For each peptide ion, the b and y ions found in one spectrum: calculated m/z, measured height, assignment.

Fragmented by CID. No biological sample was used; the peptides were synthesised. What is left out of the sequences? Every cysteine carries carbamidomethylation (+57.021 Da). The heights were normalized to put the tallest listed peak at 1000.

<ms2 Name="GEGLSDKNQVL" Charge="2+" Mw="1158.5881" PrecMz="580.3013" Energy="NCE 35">
<mass_to_charge>187.071 231.170 244.093 301.187 344.169 357.177 359.229 401.190 402.217 444.209 465.220 473.272 487.269 514.754 559.236 601.367 687.331 716.394 801.374 803.426 916.510 929.432 973.531 1028.501</mass_to_charge>
<int>15 48 31 1 1 51 4 6 2 20 131 7 31 1000 31 21 26 41 15 146 6 167 17 31</int>
<assignment>"b(2)" "y(2)" "b(3)" "y(5)++" "b(7)++" "b(4)" "y(3)" "b(8)++" "y(7)++" "b(5)" "b(9)++" "y(4)" "y(9)++" "b(10)++" "b(6)" "y(5)" "b(7)" "y(6)" "b(8)" "y(7)" "y(8)" "b(9)" "y(9)" "b(10)"</assignment>
</ms2>

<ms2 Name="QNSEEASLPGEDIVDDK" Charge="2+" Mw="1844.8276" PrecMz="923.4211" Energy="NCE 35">
<mass_to_charge>262.140 330.141 377.167 459.183 476.235 494.235 588.226 589.319 659.263 694.333 704.346 746.295 758.854 802.370 833.389 859.379 859.392 890.410 956.432 987.463 1013.453 1100.547 1142.496 1187.579 1257.523 1258.616 1370.607 1387.659 1469.675 1516.701 1584.702 1603.733 1699.729 1717.776</mass_to_charge>
<int>4 10 19 6 19 4 12 25 17 8 33 17 2 5 6 115 115 29 3 1000 1 134 9 133 7 76 14 30 13 6 15 17 8 1</int>
<assignment>"y(2)" "b(3)" "y(3)" "b(4)" "y(4)" "y(9)++" "b(5)" "y(5)" "b(6)" "y(13)++" "y(6)" "b(7)" "y(14)++" "y(15)++" "y(7)" "b(8)" "y(16)++" "y(8)" "b(9)" "y(9)" "b(10)" "y(10)" "b(11)" "y(11)" "b(12)" "y(12)" "b(13)" "y(13)" "b(14)" "y(14)" "b(15)" "y(15)" "b(16)" "y(16)"</assignment>
</ms2>

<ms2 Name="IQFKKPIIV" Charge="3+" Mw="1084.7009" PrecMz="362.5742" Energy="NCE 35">
<mass_to_charge>118.086 231.170 242.150 259.160 285.205 344.254 349.252 371.734 389.218 422.786 428.276 441.307 484.818 486.816 517.313 569.402 645.408 697.497 742.461 855.545</mass_to_charge>
<int>209 40 387 6 9 73 20 7 36 300 148 11 1000 261 5 7 4 1 1 11</int>
<assignment>"y(1)" "y(2)" "b(2)" "b(4)++" "y(5)++" "y(3)" "y(6)++" "b(6)++" "b(3)" "y(7)++" "b(7)++" "y(4)" "b(8)++" "y(8)++" "b(4)" "y(5)" "b(5)" "y(6)" "b(6)" "b(7)"</assignment>
</ms2>

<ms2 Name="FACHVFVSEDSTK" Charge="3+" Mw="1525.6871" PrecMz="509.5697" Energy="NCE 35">
<mass_to_charge>147.113 168.100 219.113 248.160 258.605 290.135 308.139 333.651 335.193 379.143 381.673 383.185 431.207 450.219 456.719 474.723 516.202 539.245 574.783 579.262 596.758 615.271 640.274 654.798 666.294 690.317 690.798 762.339 765.362 861.408 912.431 948.440 1011.499 1077.482 1148.558 1192.509 1279.541</mass_to_charge>
<int>6 1 120 14 8 2 58 133 75 20 204 108 303 142 52 89 65 22 65 167 46 168 15 998 1000 364 364 291 399 106 105 10 21 1 2 1 1</int>
<assignment>"y(1)" "y(3)++" "b(2)" "y(2)" "b(4)++" "y(5)++" "b(5)++" "y(6)++" "y(3)" "b(3)" "b(6)++" "y(7)++" "b(7)++" "y(4)" "y(8)++" "b(8)++" "b(4)" "b(9)++" "y(10)++" "y(5)" "b(10)++" "b(5)" "b(11)++" "y(11)++" "y(6)" "y(12)++" "b(12)++" "b(6)" "y(7)" "b(7)" "y(8)" "b(8)" "y(9)" "b(9)" "y(10)" "b(10)" "b(11)"</assignment>
</ms2>

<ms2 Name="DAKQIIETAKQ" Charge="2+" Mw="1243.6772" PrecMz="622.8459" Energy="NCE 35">
<mass_to_charge>187.071 275.171 315.166 335.200 345.195 346.208 399.721 401.737 443.225 447.256 450.245 465.766 485.764 529.814 549.811 556.309 565.332 576.299 669.393 689.383 798.436 802.467 899.483 930.525 970.520 1058.620 1098.615 1129.658</mass_to_charge>
<int>9 148 113 6 10 73 14 9 288 258 26 20 34 572 229 580 1000 431 363 485 273 489 133 512 657 25 439 2</int>
<assignment>"b(2)" "y(2)" "b(3)" "b(6)++" "y(6)++" "y(3)" "b(7)++" "y(7)++" "b(4)" "y(4)" "b(8)++" "y(8)++" "b(9)++" "y(9)++" "b(10)++" "b(5)" "y(10)++" "y(5)" "b(6)" "y(6)" "b(7)" "y(7)" "b(8)" "y(8)" "b(9)" "y(9)" "b(10)" "y(10)"</assignment>
</ms2>

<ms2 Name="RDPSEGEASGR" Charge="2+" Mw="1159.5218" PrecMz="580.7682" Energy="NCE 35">
<mass_to_charge>175.119 232.140 272.135 288.640 319.172 321.646 353.162 369.188 386.167 390.210 396.678 421.686 445.204 456.220 493.712 502.718 519.252 576.274 585.263 642.284 705.316 771.327 792.348 842.364 889.401 929.396 986.417 1004.428</mass_to_charge>
<int>25 7 501 2 20 1 7 7 2 275 2 19 16 27 8 65 15 141 20 23 58 229 33 88 1000 36 76 65</int>
<assignment>"y(1)" "y(2)" "b(2)" "y(6)++" "y(3)" "b(6)++" "y(7)++" "b(3)" "b(7)++" "y(4)" "y(8)++" "b(8)++" "y(9)++" "b(4)" "b(10)++" "y(10)++" "y(5)" "y(6)" "b(5)" "b(6)" "y(7)" "b(7)" "y(8)" "b(8)" "y(9)" "b(9)" "b(10)" "y(10)"</assignment>
</ms2>

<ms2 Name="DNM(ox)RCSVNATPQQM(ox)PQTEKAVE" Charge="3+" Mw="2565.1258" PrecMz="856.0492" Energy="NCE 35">
<mass_to_charge>247.129 267.110 288.155 318.166 347.126 377.113 390.642 440.176 446.261 451.235 497.197 524.753 532.716 533.214 575.304 583.240 631.766 676.351 693.244 695.796 701.338 751.861 759.825 780.276 787.380 804.410 833.343 844.401 879.345 901.463 937.452 945.898 993.388 996.422 1017.467 1048.498 1060.943 1064.425 1095.518 1124.991 1160.509 1165.472 1176.557 1210.044 1262.525 1304.615 1390.584 1401.668 1502.716 1518.642 1573.753 1665.678 1687.796</mass_to_charge>
<int>10 4 2 8 3 13 6 23 98 30 54 50 119 119 123 250 38 77 43 65 1000 182 179 89 125 54 436 379 174 342 58 92 69 87 26 72 125 159 30 57 423 476 35 93 6 14 10 248 26 10 2 8 2</int>
<assignment>"y(2)" "b(4)++" "y(5)++" "y(3)" "b(5)++" "b(3)" "b(6)++" "b(7)++" "y(4)" "y(8)++" "b(8)++" "y(9)++" "b(9)++" "b(4)" "y(5)" "b(10)++" "b(11)++" "y(6)" "b(5)" "b(12)++" "y(12)++" "y(13)++" "b(13)++" "b(6)" "y(14)++" "y(7)" "b(14)++" "y(15)++" "b(7)" "y(8)" "y(17)++" "b(16)++" "b(8)" "b(17)++" "y(18)++" "y(9)" "b(18)++" "b(9)" "y(19)++" "b(19)++" "b(20)++" "b(10)" "y(10)" "b(21)++" "b(11)" "y(11)" "b(12)" "y(12)" "y(13)" "b(13)" "y(14)" "b(14)" "y(15)"</assignment>
</ms2>

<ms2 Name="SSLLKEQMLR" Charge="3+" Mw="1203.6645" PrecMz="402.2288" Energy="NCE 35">
<mass_to_charge>175.071 175.119 210.125 265.171 274.155 288.155 288.203 329.692 338.676 393.721 401.239 402.723 419.243 459.242 459.265 515.784 515.807 529.334 547.302 559.324 658.377 676.345 786.436 804.440 917.476 917.524</mass_to_charge>
<int>170 170 4 12 10 62 62 14 12 89 1 7 56 488 488 1000 1000 17 29 150 14 34 2 5 1 1</int>
<assignment>"b(2)" "y(1)" "y(3)++" "b(5)++" "y(4)++" "b(3)" "y(2)" "b(6)++" "y(5)++" "b(7)++" "b(4)" "y(6)++" "y(3)" "b(8)++" "y(7)++" "b(9)++" "y(8)++" "b(5)" "y(4)" "y(9)++" "b(6)" "y(5)" "b(7)" "y(6)" "b(8)" "y(7)"</assignment>
</ms2>

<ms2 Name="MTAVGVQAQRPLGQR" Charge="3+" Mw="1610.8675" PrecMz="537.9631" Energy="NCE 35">
<mass_to_charge>152.092 175.119 180.603 233.095 237.145 285.672 303.178 304.133 360.199 363.722 403.201 427.751 460.222 463.270 473.283 521.777 527.299 559.291 570.303 570.336 576.833 605.344 654.878 655.356 687.349 690.397 726.437 740.921 758.387 854.495 886.445 1042.546 1053.591</mass_to_charge>
<int>1 8 1 87 3 15 4 48 14 37 89 47 26 48 55 64 135 18 52 52 68 549 367 367 34 1000 8 377 16 2 6 1 1</int>
<assignment>"y(2)++" "y(1)" "y(3)++" "b(2)" "y(4)++" "y(5)++" "y(2)" "b(3)" "y(3)" "y(6)++" "b(4)" "y(7)++" "b(5)" "y(8)++" "y(4)" "b(10)++" "y(9)++" "b(6)" "b(11)++" "y(5)" "y(10)++" "y(11)++" "y(12)++" "b(13)++" "b(7)" "y(13)++" "y(6)" "y(14)++" "b(8)" "y(7)" "b(9)" "b(10)" "y(9)"</assignment>
</ms2>

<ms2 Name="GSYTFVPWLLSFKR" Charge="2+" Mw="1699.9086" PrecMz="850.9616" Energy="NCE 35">
<mass_to_charge>303.214 308.124 409.172 450.282 475.285 523.811 537.314 556.240 573.345 646.879 650.398 655.309 697.403 752.361 763.482 778.935 822.451 938.441 949.562 1046.615 1051.525 1145.683 1164.609 1251.641 1292.751 1393.799 1398.709 1526.804 1556.862</mass_to_charge>
<int>6 2 14 10 15 39 49 29 24 28 42 52 49 6 28 36 37 9 26 1000 16 161 12 5 54 11 5 7 1</int>
<assignment>"y(2)" "b(3)" "b(4)" "y(3)" "y(7)++" "y(8)++" "y(4)" "b(5)" "y(9)++" "y(10)++" "y(5)" "b(6)" "y(11)++" "b(7)" "y(6)" "y(12)++" "y(13)++" "b(8)" "y(7)" "y(8)" "b(9)" "y(9)" "b(10)" "b(11)" "y(10)" "y(11)" "b(12)" "b(13)" "y(12)"</assignment>
</ms2>

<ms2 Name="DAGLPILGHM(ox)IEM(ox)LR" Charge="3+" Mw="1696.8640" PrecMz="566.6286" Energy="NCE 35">
<mass_to_charge>175.119 187.071 244.093 288.203 339.186 357.177 435.238 454.230 509.744 511.260 564.281 567.802 622.828 632.324 671.354 677.365 680.398 705.841 727.897 737.419 756.407 762.383 791.926 824.400 874.478 961.459 1018.481 1021.514 1131.565</mass_to_charge>
<int>2 24 79 1 5 117 3 9 27 8 1 1 10 2 1000 2 8 1 20 2 280 4 1 2 1 1 1 1 1</int>
<assignment>"y(1)" "b(2)" "b(3)" "y(2)" "y(5)++" "b(4)" "y(3)" "b(5)" "y(8)++" "b(10)++" "y(4)" "b(11)++" "y(10)++" "b(12)++" "y(11)++" "y(5)" "b(7)" "b(13)++" "y(12)++" "b(8)" "y(13)++" "b(14)++" "y(14)++" "y(6)" "b(9)" "y(7)" "y(8)" "b(10)" "y(9)"</assignment>
</ms2>

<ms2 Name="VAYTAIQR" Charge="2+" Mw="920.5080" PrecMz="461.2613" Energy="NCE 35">
<mass_to_charge>171.113 175.119 244.153 294.677 303.178 334.176 376.208 411.727 416.262 435.224 487.299 506.261 588.346 619.345 747.404 751.410 822.447</mass_to_charge>
<int>229 52 2 1 100 122 518 13 340 126 292 171 413 60 72 1000 89</int>
<assignment>"b(2)" "y(1)" "y(4)++" "y(5)++" "y(2)" "b(3)" "y(6)++" "y(7)++" "y(3)" "b(4)" "y(4)" "b(5)" "y(5)" "b(6)" "b(7)" "y(6)" "y(7)"</assignment>
</ms2>

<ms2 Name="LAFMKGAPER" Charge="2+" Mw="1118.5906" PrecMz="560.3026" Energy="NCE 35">
<mass_to_charge>175.119 185.128 296.170 304.162 324.681 329.188 332.197 360.199 394.708 401.214 463.237 468.242 472.251 473.247 503.761 529.273 591.332 648.354 657.368 719.391 788.408 816.444 935.477 945.486 1006.514</mass_to_charge>
<int>65 45 7 7 3 65 276 7 64 136 67 381 112 45 183 1000 43 49 363 91 203 7 79 99 15</int>
<assignment>"y(1)" "b(2)" "b(5)++" "y(2)" "b(6)++" "y(6)++" "b(3)" "b(7)++" "y(7)++" "y(3)" "b(4)" "y(8)++" "y(4)" "b(9)++" "y(9)++" "y(5)" "b(5)" "b(6)" "y(6)" "b(7)" "y(7)" "b(8)" "y(8)" "b(9)" "y(9)"</assignment>
</ms2>